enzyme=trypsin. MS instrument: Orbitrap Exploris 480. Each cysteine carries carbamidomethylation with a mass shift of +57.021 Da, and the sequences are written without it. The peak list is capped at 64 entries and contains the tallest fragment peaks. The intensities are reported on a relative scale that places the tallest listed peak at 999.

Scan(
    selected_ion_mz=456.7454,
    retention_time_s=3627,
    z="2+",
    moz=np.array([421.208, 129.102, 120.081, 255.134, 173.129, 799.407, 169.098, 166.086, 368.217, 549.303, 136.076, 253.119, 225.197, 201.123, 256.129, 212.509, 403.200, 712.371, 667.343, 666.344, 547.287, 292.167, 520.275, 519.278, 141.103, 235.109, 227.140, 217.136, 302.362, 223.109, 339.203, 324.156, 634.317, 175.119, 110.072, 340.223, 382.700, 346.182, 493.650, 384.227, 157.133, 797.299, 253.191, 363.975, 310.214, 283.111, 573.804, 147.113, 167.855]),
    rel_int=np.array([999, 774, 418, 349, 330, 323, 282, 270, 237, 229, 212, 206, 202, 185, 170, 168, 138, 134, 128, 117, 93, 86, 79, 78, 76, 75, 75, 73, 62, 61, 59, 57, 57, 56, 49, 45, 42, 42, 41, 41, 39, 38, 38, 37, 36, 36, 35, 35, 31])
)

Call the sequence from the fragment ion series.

A precursor at m/z 456.7454 with charge 2+ means a neutral mass of 911.476 Da.

y series, reading in from the C-terminus, initial value water plus a proton (19.018):
y1 166.086: +147.068 = F
y2 253.119: +87.033 = S
y3 324.156: +71.037 = A
y4 421.208: +97.052 = P
y5 549.303: +128.095 = K
y6 712.371: +163.068 = Y
y7 799.407: +87.036 = S
Intact peptide (MH+) less the final y ion: 113.08 = L/I

Match = ISYKPASF, mass (calc.) = 911.475 Da. Telling L from I takes more than these masses.

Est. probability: 0.99
Explained peaks: y1 166.09, y2 253.12, y3 324.16, y4 421.21, y5 549.30, y6 712.37, y7 799.41, b2 201.12, y2-H2O 235.11, y4-H2O 403.20, a2 173.13, internal-PA-CO 141.10, internal-PA 169.10, internal-PAS 256.13, internal-YK 292.17, internal-KPAS 384.23, immonium F 120.08, immonium Y 136.08